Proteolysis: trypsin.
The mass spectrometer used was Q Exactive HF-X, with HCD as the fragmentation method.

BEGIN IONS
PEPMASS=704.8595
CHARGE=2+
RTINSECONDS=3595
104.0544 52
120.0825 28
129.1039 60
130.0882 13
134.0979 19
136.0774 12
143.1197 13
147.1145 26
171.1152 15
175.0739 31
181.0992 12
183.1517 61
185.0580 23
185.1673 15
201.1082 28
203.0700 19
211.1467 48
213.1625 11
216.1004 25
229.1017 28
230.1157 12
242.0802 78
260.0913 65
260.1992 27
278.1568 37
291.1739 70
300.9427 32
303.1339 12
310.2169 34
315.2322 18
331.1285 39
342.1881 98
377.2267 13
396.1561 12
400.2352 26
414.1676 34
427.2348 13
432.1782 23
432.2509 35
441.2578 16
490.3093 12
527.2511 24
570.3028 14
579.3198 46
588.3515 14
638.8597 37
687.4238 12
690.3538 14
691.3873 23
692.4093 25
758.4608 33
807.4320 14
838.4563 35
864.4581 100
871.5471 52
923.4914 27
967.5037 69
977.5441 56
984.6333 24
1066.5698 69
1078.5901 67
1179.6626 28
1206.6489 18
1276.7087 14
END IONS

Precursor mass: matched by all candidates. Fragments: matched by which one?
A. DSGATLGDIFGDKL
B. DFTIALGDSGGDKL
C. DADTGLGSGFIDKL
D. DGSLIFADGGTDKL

A, DSGATLGDIFGDKL. For the b and y ions, the match counts are 13 for A, 2 for B, 2 for C and 2 for D.

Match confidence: secure
Annotated peaks: 120.0825 immonium F, 175.0739 a2, 185.0580 b2-H2O, 203.0700 b2, 216.1004 SGA internal, 230.1157 GAT internal, 242.0802 b3-H2O, 260.0913 b3, 260.1992 y2, 303.1339 a4, 331.1285 b4, 414.1676 b5-H2O, 432.1782 b5, 432.2509 y4, 527.2511 b6-H2O, 579.3198 y5, 692.4093 y6, 807.4320 y7, 864.4581 y8, 977.5441 y9, 1078.5901 y10, 1206.6489 y12